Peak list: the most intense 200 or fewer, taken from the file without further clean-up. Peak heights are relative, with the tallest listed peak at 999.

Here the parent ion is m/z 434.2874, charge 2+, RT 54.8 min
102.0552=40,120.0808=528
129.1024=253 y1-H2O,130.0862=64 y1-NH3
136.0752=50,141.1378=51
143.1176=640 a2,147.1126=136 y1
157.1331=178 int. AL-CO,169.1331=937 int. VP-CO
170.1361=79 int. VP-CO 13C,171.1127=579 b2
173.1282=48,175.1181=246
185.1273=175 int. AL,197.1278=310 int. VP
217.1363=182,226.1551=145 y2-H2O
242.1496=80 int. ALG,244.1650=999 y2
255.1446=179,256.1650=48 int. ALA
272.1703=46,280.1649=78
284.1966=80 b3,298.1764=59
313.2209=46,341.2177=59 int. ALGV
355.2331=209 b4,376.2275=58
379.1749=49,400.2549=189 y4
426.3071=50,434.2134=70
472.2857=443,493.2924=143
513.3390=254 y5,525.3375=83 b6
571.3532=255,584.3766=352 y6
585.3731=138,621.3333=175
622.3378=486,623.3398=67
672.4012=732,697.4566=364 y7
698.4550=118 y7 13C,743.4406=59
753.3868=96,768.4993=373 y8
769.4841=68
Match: VALALGVPK, 99%
PTMs: none | Chemical formula: C41H74N10O10 | Theoretical neutral mass: 866.5589 Da | Precursor error: +1.5 ppm | Bonds covered: 8 of 8 | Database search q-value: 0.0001 | Neutral mass: 866.560 Da

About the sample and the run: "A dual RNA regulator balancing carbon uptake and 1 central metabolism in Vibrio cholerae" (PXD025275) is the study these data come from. Organism: Vibrio cholerae O1 biovar El Tor str. N16961. Proteins were digested with trypsin. The instrument in this experiment was Q Exactive Plus; ions were fragmented by HCD.